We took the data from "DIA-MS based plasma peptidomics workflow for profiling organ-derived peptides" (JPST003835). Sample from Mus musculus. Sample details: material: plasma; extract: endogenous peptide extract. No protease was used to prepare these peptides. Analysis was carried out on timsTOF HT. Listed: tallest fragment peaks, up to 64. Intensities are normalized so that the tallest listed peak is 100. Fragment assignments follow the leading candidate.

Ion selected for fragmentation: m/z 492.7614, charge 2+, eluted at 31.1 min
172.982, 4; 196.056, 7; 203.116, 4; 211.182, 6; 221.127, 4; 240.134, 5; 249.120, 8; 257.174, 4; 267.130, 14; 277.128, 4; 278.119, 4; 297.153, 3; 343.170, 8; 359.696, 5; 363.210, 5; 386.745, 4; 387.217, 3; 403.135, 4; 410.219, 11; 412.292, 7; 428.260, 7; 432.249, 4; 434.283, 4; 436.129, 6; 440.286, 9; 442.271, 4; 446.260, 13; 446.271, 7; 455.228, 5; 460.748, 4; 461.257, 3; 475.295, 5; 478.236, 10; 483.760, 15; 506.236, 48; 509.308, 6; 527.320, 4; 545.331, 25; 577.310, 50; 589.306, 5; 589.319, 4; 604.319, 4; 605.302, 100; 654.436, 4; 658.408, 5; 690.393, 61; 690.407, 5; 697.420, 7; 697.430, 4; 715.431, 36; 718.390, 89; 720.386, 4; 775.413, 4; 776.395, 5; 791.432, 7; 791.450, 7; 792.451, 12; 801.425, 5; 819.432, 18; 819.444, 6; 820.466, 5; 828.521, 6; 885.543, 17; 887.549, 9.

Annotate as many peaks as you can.
- y2+, 267.130
- b3+, 343.170
- b4+, 506.236
- b5+, 605.302
- b6+, 718.390
- b6++, 359.696
- b7+, 819.432
- b7++, 410.219
- y2-H2O+, 249.120
- b7-H2O+, 801.425
- a4+, 478.236
- a5+, 577.310
- a6+, 690.393
- a7+, 791.432
- p-H2O++, 483.760

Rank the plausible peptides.
RGEYVLTF, 0.95